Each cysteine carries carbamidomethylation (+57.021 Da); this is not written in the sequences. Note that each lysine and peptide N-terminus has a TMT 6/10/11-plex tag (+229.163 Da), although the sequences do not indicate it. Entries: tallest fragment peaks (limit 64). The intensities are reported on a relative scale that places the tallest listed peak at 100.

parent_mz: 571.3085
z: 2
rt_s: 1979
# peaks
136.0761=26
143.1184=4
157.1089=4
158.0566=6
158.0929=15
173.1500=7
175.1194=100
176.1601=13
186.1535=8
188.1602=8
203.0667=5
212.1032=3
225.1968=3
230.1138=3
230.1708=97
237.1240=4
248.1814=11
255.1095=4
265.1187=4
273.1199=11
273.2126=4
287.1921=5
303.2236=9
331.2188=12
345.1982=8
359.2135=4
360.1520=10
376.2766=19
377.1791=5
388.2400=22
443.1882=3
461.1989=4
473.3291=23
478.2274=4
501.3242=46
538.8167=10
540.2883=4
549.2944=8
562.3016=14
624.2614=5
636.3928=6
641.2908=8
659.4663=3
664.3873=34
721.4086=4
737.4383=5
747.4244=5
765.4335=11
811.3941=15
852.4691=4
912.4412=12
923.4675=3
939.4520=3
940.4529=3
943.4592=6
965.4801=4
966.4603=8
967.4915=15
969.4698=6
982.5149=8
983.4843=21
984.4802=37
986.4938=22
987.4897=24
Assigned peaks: 175.1194 -> y1 +R, 377.1791 -> y3 +SD, 478.2274 -> y4 +T, 641.2908 -> y5 +Y, 811.3941 -> y7 +GI, 331.2188 -> b1 +T, 388.2400 -> b2 +G, 501.3242 -> b3 +I, 664.3873 -> b4 +Y, 765.4335 -> b5 +T, 852.4691 -> b6 +S, 967.4915 -> b7 +D, 157.1089 -> y1-18, 158.0929 -> y1-17, 273.1199 -> y2-17, 360.1520 -> y3-17, 461.1989 -> y4-17, 624.2614 -> y5-17, 747.4244 -> b5-18, 303.2236 -> a1, 473.3291 -> a3, 636.3928 -> a4, 737.4383 -> a5, 562.3016 -> prec-18^2+, 203.0667 -> int. SD, 237.1240 -> int. YT-28, 265.1187 -> int. YT, 136.0761 -> immonium Y, 230.1708 -> intact tag
Peptide candidates:
1. TGIYTSDR [very strong, 99%]
Formula: C46[13C]4H81N12[15N]O17
Precursor mass error: +4.1 ppm
Share of listed intensity explained: 63%

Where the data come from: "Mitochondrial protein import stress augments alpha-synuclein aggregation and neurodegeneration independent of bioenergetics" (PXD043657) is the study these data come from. Sample from Mus musculus. The peptides result from digestion with trypsin. Source instrument: Orbitrap Fusion Lumos.